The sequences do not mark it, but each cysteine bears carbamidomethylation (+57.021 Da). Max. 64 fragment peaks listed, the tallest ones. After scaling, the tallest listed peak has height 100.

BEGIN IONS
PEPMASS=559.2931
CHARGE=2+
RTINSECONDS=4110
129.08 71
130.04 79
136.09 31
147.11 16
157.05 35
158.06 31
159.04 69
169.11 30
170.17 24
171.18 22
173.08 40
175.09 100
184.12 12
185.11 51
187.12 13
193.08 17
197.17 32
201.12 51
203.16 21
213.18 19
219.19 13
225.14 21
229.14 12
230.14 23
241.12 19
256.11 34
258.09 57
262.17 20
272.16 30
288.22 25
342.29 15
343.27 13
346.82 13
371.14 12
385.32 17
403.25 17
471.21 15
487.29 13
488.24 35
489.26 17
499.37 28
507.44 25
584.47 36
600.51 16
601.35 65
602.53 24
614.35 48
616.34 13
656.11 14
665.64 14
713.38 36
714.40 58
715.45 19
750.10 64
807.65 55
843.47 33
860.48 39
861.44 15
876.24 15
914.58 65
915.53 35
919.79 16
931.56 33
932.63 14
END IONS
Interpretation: WAFVDQVPR
How sure: very high
Theoretical neutral mass: 1116.5716 Da | Precursor mass error: +0.0 ppm | Share of listed intensity explained: 24% | Precursor neutral mass: 1116.572 Da | Order taken from the database: none
Explained peaks: 175.09 = y(1), 258.09 = b(2), 614.35 = y(5), 860.48 = y(7), 713.38 = y(6), 157.05 = y(1)-18, 931.56 = y(8), 272.16 = y(2), 499.37 = y(4), 230.14 = a(2), 861.44 = y(7) 13C, 932.63 = y(8) 13C, 371.14 = y(3)

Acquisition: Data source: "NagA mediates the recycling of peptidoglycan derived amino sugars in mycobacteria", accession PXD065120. Organism(s): Mycolicibacterium smegmatis. Experimental condition: material: whole cells; medium: Middlebrook 7H9; time: mid-exponential phase (OD600 0.8); genotype: nagA deletion mutant. The peptides result from digestion with trypsin. Instrument = Orbitrap Fusion. Expect fragment mass errors of up to 0.5 m/z.